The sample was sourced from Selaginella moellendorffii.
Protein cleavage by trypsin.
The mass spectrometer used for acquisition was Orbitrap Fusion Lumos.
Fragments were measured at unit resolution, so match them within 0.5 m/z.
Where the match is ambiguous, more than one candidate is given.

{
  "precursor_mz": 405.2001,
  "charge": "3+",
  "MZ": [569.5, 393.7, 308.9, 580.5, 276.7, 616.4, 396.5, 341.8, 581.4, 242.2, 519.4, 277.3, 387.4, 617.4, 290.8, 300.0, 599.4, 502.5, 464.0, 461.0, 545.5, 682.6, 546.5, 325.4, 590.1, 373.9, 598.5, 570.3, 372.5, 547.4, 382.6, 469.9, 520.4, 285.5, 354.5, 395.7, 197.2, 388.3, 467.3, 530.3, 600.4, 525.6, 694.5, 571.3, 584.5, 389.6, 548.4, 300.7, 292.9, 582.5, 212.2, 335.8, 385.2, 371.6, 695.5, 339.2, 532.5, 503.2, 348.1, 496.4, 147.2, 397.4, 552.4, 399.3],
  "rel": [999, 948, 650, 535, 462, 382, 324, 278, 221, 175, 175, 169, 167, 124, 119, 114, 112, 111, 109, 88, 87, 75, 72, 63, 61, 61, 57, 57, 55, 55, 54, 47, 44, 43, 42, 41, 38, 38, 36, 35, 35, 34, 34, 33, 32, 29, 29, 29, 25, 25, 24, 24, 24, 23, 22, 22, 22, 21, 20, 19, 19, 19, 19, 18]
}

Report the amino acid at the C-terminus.
Lysine, written K.

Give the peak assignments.
519.4 [y4], 616.4 [y5 +P], 308.9 [y5(2+)], 277.3 [b2 +EF], 598.5 [b5 +HAL], 387.4 [y3-18], 599.4 [y5-17], 467.3 [b4-18], 290.8 [b5-18(2+)], 300.0 [b5(2+) or y5-18(2+)], 461.0 [b8-18(2+) or y8-17(2+)], 520.4 [y4 isotope], 600.4 [y5-17 isotope], 617.4 [y5 isotope]

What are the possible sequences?
EFHALPNEEK
Estimated probability: 90%
Also possible: none

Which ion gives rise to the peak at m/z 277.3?
m/z 277.3 is identified as b2, representing the first 2 residues (EF), charge 1+.